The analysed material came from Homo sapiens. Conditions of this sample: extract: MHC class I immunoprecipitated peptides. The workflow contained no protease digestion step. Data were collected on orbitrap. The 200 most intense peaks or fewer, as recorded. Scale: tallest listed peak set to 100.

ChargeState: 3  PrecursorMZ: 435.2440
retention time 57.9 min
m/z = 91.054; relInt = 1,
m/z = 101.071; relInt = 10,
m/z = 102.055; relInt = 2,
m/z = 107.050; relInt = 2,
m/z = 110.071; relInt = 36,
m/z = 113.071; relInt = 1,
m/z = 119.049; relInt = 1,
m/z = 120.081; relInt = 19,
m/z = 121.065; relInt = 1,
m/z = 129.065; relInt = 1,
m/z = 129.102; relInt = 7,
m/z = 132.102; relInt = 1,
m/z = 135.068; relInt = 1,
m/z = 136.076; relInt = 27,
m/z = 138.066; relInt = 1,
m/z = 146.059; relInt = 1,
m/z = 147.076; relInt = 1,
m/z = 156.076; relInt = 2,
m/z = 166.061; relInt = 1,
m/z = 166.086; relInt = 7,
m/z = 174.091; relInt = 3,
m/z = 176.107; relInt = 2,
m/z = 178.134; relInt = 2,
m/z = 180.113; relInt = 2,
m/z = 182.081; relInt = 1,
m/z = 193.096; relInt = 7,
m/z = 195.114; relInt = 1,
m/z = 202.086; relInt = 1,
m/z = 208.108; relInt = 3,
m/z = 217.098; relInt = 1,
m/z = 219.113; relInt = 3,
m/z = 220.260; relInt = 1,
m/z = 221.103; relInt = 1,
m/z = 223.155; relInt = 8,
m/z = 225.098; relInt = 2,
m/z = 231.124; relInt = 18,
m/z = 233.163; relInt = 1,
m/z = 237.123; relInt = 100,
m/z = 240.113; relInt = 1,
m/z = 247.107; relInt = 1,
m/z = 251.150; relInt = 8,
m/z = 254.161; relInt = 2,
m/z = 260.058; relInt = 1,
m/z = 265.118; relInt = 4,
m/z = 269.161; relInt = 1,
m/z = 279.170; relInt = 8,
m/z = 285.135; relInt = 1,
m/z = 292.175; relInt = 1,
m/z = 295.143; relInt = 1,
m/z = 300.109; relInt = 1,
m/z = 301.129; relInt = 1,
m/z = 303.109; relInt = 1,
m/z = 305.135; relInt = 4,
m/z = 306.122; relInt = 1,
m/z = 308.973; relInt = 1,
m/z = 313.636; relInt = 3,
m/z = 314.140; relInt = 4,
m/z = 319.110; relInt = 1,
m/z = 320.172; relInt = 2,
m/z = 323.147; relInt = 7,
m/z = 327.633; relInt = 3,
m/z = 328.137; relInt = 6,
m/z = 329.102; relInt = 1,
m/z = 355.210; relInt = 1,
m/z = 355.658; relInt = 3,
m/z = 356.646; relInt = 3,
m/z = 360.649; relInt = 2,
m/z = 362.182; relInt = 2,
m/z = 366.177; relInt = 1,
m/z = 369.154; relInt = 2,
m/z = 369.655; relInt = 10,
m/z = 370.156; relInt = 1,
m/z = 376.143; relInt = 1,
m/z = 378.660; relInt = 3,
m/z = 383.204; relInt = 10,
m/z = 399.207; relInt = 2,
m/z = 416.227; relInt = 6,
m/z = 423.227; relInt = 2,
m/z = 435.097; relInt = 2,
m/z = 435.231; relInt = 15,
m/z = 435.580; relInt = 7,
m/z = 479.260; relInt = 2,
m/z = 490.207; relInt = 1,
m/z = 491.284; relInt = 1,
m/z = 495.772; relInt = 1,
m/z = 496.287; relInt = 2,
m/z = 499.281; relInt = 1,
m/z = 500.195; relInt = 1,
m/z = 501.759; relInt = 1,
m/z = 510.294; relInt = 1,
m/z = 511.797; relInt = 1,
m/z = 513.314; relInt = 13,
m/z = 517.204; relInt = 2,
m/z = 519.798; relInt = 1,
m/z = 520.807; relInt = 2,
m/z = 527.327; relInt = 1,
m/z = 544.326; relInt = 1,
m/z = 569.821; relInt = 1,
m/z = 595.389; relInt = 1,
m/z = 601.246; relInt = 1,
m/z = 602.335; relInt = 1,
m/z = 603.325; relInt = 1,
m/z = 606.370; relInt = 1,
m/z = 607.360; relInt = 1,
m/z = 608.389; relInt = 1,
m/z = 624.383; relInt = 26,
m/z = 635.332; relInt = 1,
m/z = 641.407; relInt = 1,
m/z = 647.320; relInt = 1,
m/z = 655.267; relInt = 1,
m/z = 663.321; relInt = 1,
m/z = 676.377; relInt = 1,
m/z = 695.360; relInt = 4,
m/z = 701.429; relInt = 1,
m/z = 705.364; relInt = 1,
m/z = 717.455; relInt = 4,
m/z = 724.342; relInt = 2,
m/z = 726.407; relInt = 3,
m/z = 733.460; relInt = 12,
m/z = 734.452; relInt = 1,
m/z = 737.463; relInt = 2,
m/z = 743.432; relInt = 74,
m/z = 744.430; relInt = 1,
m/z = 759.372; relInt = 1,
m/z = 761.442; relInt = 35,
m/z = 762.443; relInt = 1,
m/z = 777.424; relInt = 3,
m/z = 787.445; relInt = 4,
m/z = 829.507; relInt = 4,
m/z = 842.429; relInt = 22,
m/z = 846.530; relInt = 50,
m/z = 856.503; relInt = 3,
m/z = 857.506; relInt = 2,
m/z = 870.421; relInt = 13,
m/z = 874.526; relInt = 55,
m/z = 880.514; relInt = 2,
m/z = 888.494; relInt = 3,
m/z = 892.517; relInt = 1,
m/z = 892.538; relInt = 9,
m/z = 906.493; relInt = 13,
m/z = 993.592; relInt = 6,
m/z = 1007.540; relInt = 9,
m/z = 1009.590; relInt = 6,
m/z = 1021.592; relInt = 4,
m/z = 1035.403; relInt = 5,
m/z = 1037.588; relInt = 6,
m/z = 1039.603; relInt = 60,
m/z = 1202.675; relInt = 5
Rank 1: TYPRELKHIF
Certainty: confident, 98%
Formula: C62H94N16O15 | Precursor mass error: +1.3 ppm | Backbone bonds with an ion: 7 of 9 | Protein match: ATP-dependent DNA helicase DDX31 (DDX31, Q9H8H2) | Position in protein: 724-733 | Observed mass: 1302.710 Da | Order not shown by the fragments: P3-E5
Fragment assignments: 166.086 is y(1); 279.170 is y(2); 416.227 is y(3); 544.326 is y(4); 1039.603 is y(8); 1202.675 is y(9); 265.118 is b(2); 647.320 is b(5); 888.494 is b(7); 569.821 is b(9)++; 1021.592 is y(8)-H2O; 511.797 is y(8)-NH3++; 247.107 is b(2)-H2O; 1007.540 is b(8)-H2O; 237.123 is a(2); 383.204 is internal-PRE; 496.287 is internal-PREL; 527.327 is internal-RELK; 624.383 is internal-PRELK; 761.442 is internal-PRELKH; 102.055 is imm(E); 110.071 is imm(H); 120.081 is imm(F); 136.076 is imm(Y); 762.443 is internal-PRELKH 13C